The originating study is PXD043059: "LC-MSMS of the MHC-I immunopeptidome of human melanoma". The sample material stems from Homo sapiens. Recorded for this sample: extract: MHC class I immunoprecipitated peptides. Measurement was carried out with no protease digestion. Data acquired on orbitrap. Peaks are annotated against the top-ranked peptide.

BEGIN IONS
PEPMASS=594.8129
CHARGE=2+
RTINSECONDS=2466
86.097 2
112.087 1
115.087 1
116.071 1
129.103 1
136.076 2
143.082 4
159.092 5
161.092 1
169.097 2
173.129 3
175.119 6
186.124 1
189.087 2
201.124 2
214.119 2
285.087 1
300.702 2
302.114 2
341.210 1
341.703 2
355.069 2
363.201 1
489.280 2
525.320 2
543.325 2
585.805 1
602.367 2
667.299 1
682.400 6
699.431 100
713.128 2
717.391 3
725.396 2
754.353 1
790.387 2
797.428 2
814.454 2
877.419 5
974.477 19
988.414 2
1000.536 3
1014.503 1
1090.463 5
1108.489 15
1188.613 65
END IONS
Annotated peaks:
m/z 699.431: y6
m/z 1188.613: precursor
m/z 682.400: y6-NH3
m/z 175.119: y1
m/z 159.092: immonium W
m/z 1000.536: y8
m/z 173.129: int TV-CO
m/z 341.703: y6-NH3^2
m/z 302.114: int WD
m/z 189.087: b2
m/z 201.124: int TV
m/z 169.097: int PA
m/z 797.428: y7-NH3
m/z 814.454: y7
m/z 161.092: a2
m/z 341.210: y6-H2O^2
m/z 585.805: precursor-H2O^2
m/z 112.087: immonium R-NH3
m/z 1014.503: b9
Assignment: STWDPATVRR 0.98
Modifications: none | Calculated mass: 1187.6047 Da | Bonds covered: 4 of 9 | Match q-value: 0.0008 | Protein match: Fanconi anemia group F protein (FANCF, Q9NPI8) | Protein's organism: Homo sapiens | Stretches of unproven order: S1-T2, P5-R9